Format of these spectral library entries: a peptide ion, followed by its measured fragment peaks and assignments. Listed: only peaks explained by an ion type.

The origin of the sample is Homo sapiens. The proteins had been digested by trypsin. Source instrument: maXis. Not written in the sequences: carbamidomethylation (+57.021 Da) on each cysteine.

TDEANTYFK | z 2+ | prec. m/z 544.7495
BEGIN PEAKS
m/z=294.183 | height=18 | label=y2
m/z=328.116 | height=10 | label=b3-H2O
m/z=416.177 | height=7 | label=internal EANT
m/z=457.243 | height=21 | label=y3
m/z=558.293 | height=27 | label=y4
m/z=655.308 | height=6 | label=y5-NH3
m/z=672.333 | height=30 | label=y5
m/z=726.350 | height=9 | label=y6-NH3
m/z=743.375 | height=74 | label=y6
m/z=854.403 | height=14 | label=y7-H2O
m/z=872.421 | height=100 | label=y7
m/z=969.439 | height=5 | label=y8-H2O
m/z=970.409 | height=21 | label=y8-NH3
m/z=987.439 | height=29 | label=y8
END PEAKS
Confidence: very strong, 99%